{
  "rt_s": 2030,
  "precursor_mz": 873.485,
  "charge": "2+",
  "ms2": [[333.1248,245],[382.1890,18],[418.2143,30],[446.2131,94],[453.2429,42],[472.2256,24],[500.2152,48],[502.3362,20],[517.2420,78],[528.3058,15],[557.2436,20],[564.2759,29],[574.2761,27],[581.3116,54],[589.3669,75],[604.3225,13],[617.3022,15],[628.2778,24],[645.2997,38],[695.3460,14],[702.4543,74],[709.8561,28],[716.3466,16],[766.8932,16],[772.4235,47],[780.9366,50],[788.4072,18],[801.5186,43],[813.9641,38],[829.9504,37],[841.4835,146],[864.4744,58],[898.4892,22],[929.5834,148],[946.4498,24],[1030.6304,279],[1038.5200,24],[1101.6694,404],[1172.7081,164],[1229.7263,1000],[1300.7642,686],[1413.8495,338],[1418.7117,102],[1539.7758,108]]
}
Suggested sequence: NAM(ox)LAGAATGAVLSAVGKK
Match confidence: firm
Elemental formula: C74H132N22O24S; Bonds covered: 12 of 18; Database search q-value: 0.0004; Protein match: Outer envelope pore protein 16-1, chloroplastic (OEP161, Q9ZV24); Position in protein: 102-120
Fragment ions: 502.3362: y5+ | 589.3669: y6+ | 702.4543: y7+ | 801.5186: y8+ | 929.5834: y10+ | 1030.6304: y11+ | 1101.6694: y12+ | 1172.7081: y13+ | 1229.7263: y14+ | 1300.7642: y15+ | 1413.8495: y16+ | 780.9366: y17++ | 333.1248: b3+ | 446.2131: b4+ | 517.2420: b5+ | 574.2761: b6+ | 645.2997: b7+ | 716.3466: b8+ | 772.4235: y17-NH3++ | 500.2152: b5-NH3+ | 557.2436: b6-NH3+ | 628.2778: b7-NH3+ | 418.2143: a4+ | 841.4835: precursor-CH4SO++ | 864.4744: precursor-H2O++

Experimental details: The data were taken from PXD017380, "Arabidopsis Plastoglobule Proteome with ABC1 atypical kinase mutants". Source species: Arabidopsis thaliana. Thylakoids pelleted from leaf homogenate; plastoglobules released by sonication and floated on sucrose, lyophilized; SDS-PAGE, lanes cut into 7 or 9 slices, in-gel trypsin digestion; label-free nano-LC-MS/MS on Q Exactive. Sample details: strain: Col-0; time: 2.5 weeks growth; medium: soil, 16 hour photoperiod. The protease here was trypsin. MS/MS acquired on Q Exactive.